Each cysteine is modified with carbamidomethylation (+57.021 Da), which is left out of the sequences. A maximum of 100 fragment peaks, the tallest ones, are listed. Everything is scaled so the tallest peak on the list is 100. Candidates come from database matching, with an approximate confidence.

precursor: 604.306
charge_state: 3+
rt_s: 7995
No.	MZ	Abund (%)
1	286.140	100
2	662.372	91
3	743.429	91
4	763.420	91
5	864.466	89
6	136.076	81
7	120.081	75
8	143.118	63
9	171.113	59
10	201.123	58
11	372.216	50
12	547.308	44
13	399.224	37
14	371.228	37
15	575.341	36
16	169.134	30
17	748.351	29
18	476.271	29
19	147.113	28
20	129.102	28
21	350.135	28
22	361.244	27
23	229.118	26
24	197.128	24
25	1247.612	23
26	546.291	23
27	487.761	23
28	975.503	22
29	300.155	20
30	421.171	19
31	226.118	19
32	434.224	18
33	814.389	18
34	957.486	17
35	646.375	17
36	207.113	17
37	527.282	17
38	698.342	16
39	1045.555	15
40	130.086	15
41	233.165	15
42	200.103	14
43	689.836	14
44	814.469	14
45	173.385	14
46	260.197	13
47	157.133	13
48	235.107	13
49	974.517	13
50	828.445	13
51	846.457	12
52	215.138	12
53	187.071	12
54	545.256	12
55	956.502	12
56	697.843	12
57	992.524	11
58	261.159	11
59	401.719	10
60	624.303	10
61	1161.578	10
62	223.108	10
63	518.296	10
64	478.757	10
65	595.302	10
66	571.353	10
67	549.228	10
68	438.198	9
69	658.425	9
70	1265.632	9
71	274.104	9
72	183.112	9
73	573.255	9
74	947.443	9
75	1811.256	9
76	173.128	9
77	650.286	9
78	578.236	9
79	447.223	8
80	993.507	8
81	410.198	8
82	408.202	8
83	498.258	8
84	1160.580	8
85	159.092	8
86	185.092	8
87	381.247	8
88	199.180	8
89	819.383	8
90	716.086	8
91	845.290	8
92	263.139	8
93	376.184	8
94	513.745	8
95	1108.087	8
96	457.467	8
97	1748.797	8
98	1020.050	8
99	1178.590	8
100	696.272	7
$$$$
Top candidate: VADIFSDAQTTSVDTLK
Posterior probability: 99%
Alternatives: none
Modifications: none
Molecular formula: C78H127N19O30
Calculated mass: 1809.8996 Da
Neutral mass: 1809.896 Da
Fragment ions: 120.081: immonium F, 129.102: y1-H2O, 130.086: y1-NH3, 143.118: a2, 147.113: y1, 171.113: b2, 187.071: internal AD, 197.128: internal TL-H2O, 200.103: internal AQ, 201.123: internal DI-CO, 207.113: internal FS-CO, 215.138: internal TL, 229.118: internal DI, 233.165: internal IF-CO, 235.107: internal FS, 260.197: y2, 261.159: internal IF, 274.104: internal SDA, 286.140: b3, 300.155: internal ADI, 350.135: internal FSD, 361.244: y3, 371.228: a4, 376.184: internal DIF, 399.224: b4, 421.171: internal FSDA, 447.223: internal ADIF, 476.271: y4, 487.761: y9-H2O²⁺, 518.296: a5, 546.291: b5, 575.341: y5, 624.303: y12-H2O²⁺, 662.372: y6, 697.843: y13-H2O²⁺, 698.342: y13-NH3²⁺, 748.351: b7, 763.420: y7, 819.383: b8, 846.457: y8-H2O, 864.466: y8, 947.443: b9, 974.517: y9-H2O, 975.503: y9-NH3, 992.524: y9, 1045.555: y10-H2O, 1160.580: y11-H2O, 1161.578: y11-H2O M+1, 1178.590: y11, 1247.612: y12-H2O, 1265.632: y12

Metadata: Conditions of this sample: organism: human gut microbiota; material: fecal microbes (stool). Protein cleavage by trypsin. Tandem mass spectra were obtained on Orbitrap Fusion by means of HCD fragmentation.